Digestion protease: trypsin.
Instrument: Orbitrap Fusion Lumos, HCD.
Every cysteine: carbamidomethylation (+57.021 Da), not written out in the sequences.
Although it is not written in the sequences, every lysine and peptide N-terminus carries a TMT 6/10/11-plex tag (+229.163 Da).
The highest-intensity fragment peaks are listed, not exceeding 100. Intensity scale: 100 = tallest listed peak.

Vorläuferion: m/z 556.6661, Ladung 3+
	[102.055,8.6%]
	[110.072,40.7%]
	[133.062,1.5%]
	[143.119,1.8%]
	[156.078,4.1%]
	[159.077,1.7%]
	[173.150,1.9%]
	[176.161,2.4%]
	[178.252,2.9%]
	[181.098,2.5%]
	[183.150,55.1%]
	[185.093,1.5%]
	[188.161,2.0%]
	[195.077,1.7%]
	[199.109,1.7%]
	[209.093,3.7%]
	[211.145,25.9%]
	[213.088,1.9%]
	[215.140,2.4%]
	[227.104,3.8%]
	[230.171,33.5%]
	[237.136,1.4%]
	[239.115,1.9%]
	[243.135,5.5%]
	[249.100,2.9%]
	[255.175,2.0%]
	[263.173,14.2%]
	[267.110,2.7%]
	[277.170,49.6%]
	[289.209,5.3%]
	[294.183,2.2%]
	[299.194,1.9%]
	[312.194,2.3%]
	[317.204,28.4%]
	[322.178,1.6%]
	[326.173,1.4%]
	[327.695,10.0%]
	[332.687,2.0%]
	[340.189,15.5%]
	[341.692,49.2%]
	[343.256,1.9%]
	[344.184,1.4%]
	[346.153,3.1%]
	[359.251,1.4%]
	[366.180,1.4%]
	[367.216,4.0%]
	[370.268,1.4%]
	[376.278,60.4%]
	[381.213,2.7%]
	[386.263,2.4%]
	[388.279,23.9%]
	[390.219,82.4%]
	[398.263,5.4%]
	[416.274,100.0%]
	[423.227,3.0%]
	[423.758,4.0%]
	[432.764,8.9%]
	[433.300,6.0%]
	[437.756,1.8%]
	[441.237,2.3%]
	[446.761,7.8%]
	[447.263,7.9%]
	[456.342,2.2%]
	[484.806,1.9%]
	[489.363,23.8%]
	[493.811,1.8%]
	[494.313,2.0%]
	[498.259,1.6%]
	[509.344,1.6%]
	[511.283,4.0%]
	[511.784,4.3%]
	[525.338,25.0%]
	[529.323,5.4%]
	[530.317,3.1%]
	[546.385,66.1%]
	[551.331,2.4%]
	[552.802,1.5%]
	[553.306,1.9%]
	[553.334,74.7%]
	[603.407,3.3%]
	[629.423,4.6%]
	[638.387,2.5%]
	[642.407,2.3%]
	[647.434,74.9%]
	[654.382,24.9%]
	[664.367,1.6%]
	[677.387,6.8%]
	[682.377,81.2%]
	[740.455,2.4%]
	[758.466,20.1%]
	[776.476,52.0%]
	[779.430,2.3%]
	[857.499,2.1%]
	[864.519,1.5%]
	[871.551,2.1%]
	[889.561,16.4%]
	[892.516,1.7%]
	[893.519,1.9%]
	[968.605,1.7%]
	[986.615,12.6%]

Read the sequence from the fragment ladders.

The precursor m/z of 556.6661 at charge 3+ translates to a neutral mass of 1666.976 Da.

y series, C-terminal residue first, counted from water plus a proton (19.018):
y1 376.278: +357.260 = K(+229.16)
y2 489.363: +113.085 = L/I
y3 546.385: +57.022 = G
y4 647.434: +101.049 = T
y5 776.476: +129.042 = possibly E
y6 889.561: +113.085 = L/I
y7 986.615: +97.054 = P
Gap from the last y ion to MH+: 681.37 = a gap (residues unknown)

With a proton (1.007) as the starting point, the b ladder from the N-terminus reads:
b1 317.204: +316.197 = S with the terminal +229.16
b2 416.274: +99.070 = V
b3 553.334: +137.060 = H
b4 682.377: +129.043 = E
b5 779.430: +97.053 = P
b6 892.516: +113.086 = L/I

From these steps alone: SVHEPL[gap 129.042]TGLK. Any L could be I.

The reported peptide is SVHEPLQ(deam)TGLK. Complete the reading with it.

129.042 = Q(deam) (calculated 129.043)
Whole peptide: calculated 1666.966 Da, measured 1666.976.

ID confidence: 99%
Ions assigned: 102.055 -> imm E, 110.072 -> imm H, 159.077 -> int. TG, 183.150 -> int. PL-CO, 199.109 -> int. EP-CO, 209.093 -> int. EP-H2O, 211.145 -> int. PL, 215.140 -> int. LQ(deam)-CO, 227.104 -> int. EP, 230.171 -> intact tag, 237.136 -> int. VH, 239.115 -> int. HE-CO, 243.135 -> int. LQ(deam), 249.100 -> int. HE-H2O, 267.110 -> int. HE, 277.170 -> b(3)²⁺, 289.209 -> a(1), 317.204 -> b(1), 322.178 -> int. EPL-H2O, 326.173 -> int. LQ(deam)T-H2O, 332.687 -> b(4)-H2O²⁺, 340.189 -> int. EPL, 341.692 -> b(4)²⁺, 344.184 -> int. LQ(deam)T, 359.251 -> y(1)-NH3, 366.180 -> int. VHE, 376.278 -> y(1), 381.213 -> b(5)-H2O²⁺, 388.279 -> a(2), 390.219 -> b(5)²⁺, 398.263 -> b(2)-H2O, 416.274 -> b(2), 437.756 -> b(6)-H2O²⁺, 441.237 -> int. PLQ(deam)T, 446.761 -> b(6)²⁺, 447.263 -> b(6)²⁺ 13C, 484.806 -> y(7)-H2O²⁺, 489.363 -> y(2), 493.811 -> y(7)²⁺, 494.313 -> y(7)²⁺ 13C, 498.259 -> int. PLQ(deam)TG, 511.283 -> b(7)²⁺, 511.784 -> b(7)²⁺ 13C, 525.338 -> a(3), 546.385 -> y(3), 552.802 -> b(8)-H2O²⁺, 553.306 -> b(8)-H2O²⁺ 13C, 553.334 -> b(3), 629.423 -> y(4)-H2O, 647.434 -> y(4), 654.382 -> a(4), 664.367 -> b(4)-H2O, 682.377 -> b(4), 758.466 -> y(5)-H2O, 776.476 -> y(5), 779.430 -> b(5), 864.519 -> a(6), 871.551 -> y(6)-H2O, 889.561 -> y(6), 892.516 -> b(6), 893.519 -> b(6) 13C, 968.605 -> y(7)-H2O, 986.615 -> y(7)